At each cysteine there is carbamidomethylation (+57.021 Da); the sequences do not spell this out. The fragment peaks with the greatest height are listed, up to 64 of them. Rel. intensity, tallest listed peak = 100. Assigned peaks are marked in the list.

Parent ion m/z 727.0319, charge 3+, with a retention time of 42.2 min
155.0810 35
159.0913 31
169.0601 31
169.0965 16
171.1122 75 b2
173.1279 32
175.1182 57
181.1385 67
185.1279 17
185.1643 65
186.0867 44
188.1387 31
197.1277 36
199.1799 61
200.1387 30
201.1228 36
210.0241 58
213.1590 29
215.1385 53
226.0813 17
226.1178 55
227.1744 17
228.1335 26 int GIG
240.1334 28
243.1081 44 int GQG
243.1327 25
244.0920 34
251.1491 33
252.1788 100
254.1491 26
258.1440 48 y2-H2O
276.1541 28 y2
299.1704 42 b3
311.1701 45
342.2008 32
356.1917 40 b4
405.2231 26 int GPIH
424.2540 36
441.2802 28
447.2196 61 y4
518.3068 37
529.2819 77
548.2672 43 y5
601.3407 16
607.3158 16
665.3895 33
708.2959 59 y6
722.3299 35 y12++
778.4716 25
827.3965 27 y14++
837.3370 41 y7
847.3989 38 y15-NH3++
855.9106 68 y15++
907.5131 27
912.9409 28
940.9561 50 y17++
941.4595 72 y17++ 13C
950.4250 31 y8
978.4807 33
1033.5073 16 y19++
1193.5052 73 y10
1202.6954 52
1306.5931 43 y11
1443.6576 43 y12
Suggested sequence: LGQGIGPIHLNEIQ(deam)CTGNEK (99%)
Modifications: deamidation on Q14 | Chemical formula: C92H151N27O32S | Precursor mass error: -0.0 ppm | Share of listed intensity explained: 40% | Bond coverage: 15 of 19 | Source protein: Lysyl oxidase homolog 2 (LOXL2, Q9Y4K0) | Residues: 381-400

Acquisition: The biological source of the sample is Homo sapiens. Proteins were digested with trypsin. Fragmented by HCD.